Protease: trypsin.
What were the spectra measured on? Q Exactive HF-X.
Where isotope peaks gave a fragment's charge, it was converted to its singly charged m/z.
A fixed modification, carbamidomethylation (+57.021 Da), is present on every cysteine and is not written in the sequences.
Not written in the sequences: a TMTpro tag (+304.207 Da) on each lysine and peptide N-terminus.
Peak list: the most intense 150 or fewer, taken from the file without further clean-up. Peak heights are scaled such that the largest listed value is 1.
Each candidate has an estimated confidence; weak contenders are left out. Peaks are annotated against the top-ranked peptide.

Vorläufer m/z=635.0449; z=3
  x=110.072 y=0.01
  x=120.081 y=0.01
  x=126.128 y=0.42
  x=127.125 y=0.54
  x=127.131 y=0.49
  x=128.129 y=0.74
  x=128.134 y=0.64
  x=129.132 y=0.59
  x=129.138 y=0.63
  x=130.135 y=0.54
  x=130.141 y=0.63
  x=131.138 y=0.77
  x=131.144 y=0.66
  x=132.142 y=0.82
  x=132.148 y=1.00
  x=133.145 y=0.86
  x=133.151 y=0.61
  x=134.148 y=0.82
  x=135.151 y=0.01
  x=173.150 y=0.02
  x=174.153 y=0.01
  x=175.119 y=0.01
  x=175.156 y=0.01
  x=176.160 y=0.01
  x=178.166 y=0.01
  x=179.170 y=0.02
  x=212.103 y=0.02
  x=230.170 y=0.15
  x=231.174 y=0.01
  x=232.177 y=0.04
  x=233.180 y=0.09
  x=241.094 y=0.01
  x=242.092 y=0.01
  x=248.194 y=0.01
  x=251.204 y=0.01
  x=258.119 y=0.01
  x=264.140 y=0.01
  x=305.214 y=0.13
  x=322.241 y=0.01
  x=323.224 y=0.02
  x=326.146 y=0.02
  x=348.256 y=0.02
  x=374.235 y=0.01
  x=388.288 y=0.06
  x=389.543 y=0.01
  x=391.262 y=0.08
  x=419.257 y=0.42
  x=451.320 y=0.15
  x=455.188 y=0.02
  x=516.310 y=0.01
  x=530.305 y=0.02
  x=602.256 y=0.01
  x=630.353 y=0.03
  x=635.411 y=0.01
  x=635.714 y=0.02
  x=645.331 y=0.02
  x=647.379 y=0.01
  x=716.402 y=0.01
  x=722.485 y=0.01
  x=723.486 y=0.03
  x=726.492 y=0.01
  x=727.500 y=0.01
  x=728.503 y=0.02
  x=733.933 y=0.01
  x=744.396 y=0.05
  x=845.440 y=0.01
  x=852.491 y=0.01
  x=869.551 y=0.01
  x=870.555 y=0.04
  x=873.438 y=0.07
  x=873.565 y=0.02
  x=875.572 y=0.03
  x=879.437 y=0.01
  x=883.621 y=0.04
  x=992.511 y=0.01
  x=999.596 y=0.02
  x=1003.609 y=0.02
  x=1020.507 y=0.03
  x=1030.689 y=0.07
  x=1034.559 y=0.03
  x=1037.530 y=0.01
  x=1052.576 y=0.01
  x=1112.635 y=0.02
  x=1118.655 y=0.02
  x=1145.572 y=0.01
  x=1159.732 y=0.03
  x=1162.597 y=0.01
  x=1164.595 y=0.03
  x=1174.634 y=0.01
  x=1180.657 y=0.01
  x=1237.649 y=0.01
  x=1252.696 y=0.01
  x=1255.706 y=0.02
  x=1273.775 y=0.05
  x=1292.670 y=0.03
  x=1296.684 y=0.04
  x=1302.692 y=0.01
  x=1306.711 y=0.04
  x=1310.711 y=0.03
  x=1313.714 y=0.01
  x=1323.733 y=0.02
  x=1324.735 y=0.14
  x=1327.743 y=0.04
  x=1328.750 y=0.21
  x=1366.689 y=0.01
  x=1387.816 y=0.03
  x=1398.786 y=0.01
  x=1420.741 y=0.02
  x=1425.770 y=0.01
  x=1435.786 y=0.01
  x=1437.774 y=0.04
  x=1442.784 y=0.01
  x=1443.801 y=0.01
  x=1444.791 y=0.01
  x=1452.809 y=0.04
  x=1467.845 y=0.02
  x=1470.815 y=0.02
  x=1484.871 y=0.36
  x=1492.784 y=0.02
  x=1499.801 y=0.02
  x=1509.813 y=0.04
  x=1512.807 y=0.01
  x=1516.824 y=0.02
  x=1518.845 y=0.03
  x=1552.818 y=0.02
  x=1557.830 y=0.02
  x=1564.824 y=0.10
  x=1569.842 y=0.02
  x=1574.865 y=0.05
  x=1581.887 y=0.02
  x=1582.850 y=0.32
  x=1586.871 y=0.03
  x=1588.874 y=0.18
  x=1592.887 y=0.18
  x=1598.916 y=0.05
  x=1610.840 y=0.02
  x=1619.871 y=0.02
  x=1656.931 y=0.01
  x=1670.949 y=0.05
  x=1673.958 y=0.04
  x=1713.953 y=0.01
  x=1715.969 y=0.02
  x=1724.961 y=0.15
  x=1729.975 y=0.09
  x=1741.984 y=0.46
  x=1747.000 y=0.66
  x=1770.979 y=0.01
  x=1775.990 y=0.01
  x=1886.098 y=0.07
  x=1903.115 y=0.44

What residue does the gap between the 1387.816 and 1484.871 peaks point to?
They sit 97.055 apart, and that matches proline (P) (residue mass 97.053).

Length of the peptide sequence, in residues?
The peptide is 8 residues long.

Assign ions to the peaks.
451.320 y(1) +K
883.621 y(2) +K
1030.689 y(3) +F
1159.732 y(4) +E
1273.775 y(5) +N
1387.816 y(6) +N
1484.871 y(7) +P
419.257 b(1) +N
516.310 b(2) +P
630.353 b(3) +N
744.396 b(4) +N
873.438 b(5) +E
1020.507 b(6) +F
1452.809 b(7) +K
1467.845 y(7)-NH3
733.933 y(7)-H2O++
1435.786 b(7)-NH3
391.262 a(1)
716.402 a(4)
845.440 a(5)
992.511 a(6)
1903.115 precursor
326.146 PNN internal
455.188 PNNE internal
602.256 PNNEF internal
1034.559 PNNEFK internal
120.081 imm(F)
305.214 tag ion
126.128 tag reporter
127.125 tag reporter
127.131 tag reporter
128.129 tag reporter
128.134 tag reporter
129.132 tag reporter
129.138 tag reporter
130.135 tag reporter
130.141 tag reporter
131.138 tag reporter
131.144 tag reporter
132.142 tag reporter
132.148 tag reporter
133.145 tag reporter
133.151 tag reporter
134.148 tag reporter
135.151 tag reporter

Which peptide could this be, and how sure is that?
NPNNEFKK
ID confidence: 99%